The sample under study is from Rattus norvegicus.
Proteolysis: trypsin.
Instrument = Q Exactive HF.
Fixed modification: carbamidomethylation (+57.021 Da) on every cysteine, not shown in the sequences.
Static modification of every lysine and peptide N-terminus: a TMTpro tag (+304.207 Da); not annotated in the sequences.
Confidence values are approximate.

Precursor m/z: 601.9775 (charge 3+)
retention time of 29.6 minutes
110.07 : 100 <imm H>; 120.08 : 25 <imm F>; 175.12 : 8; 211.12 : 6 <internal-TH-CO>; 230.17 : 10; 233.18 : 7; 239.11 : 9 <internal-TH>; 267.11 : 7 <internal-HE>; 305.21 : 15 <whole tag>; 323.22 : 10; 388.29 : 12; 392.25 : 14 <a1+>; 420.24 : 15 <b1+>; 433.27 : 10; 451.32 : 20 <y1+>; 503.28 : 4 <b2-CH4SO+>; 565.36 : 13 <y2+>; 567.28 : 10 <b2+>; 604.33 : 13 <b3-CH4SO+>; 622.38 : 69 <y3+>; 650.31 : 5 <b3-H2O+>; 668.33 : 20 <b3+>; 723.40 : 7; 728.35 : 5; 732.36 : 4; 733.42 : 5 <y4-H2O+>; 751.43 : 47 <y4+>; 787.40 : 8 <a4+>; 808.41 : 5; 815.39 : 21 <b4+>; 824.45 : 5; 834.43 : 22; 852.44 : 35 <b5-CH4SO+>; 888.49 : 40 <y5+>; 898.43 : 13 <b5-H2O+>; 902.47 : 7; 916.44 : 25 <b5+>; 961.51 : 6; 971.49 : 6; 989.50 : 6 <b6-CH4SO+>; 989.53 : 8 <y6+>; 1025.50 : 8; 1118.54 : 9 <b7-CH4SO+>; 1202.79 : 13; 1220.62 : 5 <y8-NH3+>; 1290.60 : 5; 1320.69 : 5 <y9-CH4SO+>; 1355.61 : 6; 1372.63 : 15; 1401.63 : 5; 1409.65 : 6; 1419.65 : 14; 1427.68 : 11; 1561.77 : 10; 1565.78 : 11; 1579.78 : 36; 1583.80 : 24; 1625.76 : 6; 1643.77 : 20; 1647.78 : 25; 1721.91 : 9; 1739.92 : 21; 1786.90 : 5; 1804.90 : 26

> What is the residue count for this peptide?
A total of 10 residues.

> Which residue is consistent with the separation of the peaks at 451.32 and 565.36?
Delta = 114.04; match: asparagine (N) (residue mass 114.04).

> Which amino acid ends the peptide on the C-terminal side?
That is lysine (K).

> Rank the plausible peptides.
DM[+15.9949]TFTHEGNK (prob. 99%)

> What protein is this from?
Rap guanine nucleotide exchange factor 4 (Rapgef4, Q9Z1C7), residues 355 to 364.